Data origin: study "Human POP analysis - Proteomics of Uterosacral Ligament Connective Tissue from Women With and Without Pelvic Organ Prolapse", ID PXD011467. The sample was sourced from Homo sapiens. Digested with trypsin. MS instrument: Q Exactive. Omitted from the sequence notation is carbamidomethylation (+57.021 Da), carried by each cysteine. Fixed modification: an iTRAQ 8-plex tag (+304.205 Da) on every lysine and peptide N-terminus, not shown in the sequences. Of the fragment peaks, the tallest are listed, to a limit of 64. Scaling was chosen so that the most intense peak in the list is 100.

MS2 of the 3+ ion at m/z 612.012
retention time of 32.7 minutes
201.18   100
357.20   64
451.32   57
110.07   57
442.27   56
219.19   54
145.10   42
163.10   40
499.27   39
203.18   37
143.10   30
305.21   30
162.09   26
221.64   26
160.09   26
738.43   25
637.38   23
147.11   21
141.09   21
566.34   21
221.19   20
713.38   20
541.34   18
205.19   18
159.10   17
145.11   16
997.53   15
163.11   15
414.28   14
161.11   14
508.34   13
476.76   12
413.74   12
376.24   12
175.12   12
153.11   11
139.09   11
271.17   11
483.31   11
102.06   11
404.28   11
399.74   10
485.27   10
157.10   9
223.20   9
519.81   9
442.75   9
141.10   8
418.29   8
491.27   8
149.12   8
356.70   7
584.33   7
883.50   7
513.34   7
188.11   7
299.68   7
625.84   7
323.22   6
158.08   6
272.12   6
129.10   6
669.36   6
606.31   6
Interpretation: HVGDLGNVTADK (prob. 99%)
Modifications: only the fixed ones | Molecular formula: C65[13C]14H132N22[15N]2O25 | Backbone bonds with an ion: 11 of 11 | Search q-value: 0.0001 | Stretches of unproven order: none
Peak annotations: 451.32 [y1+] | 566.34 [y2+] | 637.38 [y3+] | 738.43 [y4+] | 442.27 [b1+] | 221.64 [b1++] | 541.34 [b2+] | 271.17 [b2++] | 299.68 [b3++] | 713.38 [b4+] | 357.20 [b4++] | 413.74 [b5++] | 883.50 [b6+] | 997.53 [b7+] | 499.27 [b7++] | 625.84 [b10-H2O++] | 513.34 [a2+] | 272.12 [int VGD] | 110.07 [immonium H] | 305.21 [cleaved tag]